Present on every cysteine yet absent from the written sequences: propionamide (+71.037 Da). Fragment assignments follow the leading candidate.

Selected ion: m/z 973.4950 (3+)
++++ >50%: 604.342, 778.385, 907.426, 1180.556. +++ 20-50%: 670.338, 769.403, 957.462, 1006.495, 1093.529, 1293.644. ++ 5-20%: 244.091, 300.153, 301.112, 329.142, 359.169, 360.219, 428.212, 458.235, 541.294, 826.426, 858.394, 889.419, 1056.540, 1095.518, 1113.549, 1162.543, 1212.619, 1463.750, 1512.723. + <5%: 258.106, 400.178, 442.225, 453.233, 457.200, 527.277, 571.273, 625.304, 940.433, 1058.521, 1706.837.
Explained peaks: 244.091 is internal-NE | 258.106 is internal-EQ | 300.153 is b3 | 301.112 is internal-NEG | 329.142 is internal-AEQ | 359.169 is internal-PFGG | 360.219 is y4 | 400.178 is internal-GVNE | 428.212 is b4 | 442.225 is internal-AEQL | 458.235 is internal-PFGGV | 541.294 is b5 | 604.342 is y6 | 670.338 is b6 | 769.403 is b7 | 778.385 is y7 | 826.426 is b8 | 889.419 is y8-H2O | 907.426 is y8 | 940.433 is b9-NH3 | 957.462 is b9 | 1006.495 is y9 | 1056.540 is b10 | 1093.529 is y10 | 1113.549 is b11 | 1162.543 is y11-H2O | 1180.556 is y11 | 1212.619 is b12 | 1293.644 is y12 | 1463.750 is y14 | 1512.723 is b15 | 1706.837 is y16
Proposed sequence: VAEQLEVGMVGVNEGLISSVECPFGGVK (prob. 0.99)
Modified residues: only the fixed ones
Formula: C127H208N32O42S2
Calculated mass: 2917.4565 Da
Precursor error: +2.3 ppm
Explained intensity: 94%
Backbone bonds with an ion: 20 of 27
Protein match: Succinate-semialdehyde dehydrogenase, mitochondrial (ALDH5A1, P51649)
Protein positions: 481-508
Protein's organism: Homo sapiens
Order not shown by the fragments: V1-E3, N13-E14, P23-F24, G25-K28

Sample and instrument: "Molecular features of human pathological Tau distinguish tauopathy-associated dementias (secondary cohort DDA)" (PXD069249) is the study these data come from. The material is from Homo sapiens. Conditions of this sample: material: brain tissue, Brodmann area 39; extract: sarkosyl-insoluble fraction; clinical group: Pick's disease. The peptides result from digestion with trypsin. Spectra from Q Exactive HF, fragmentation method HCD.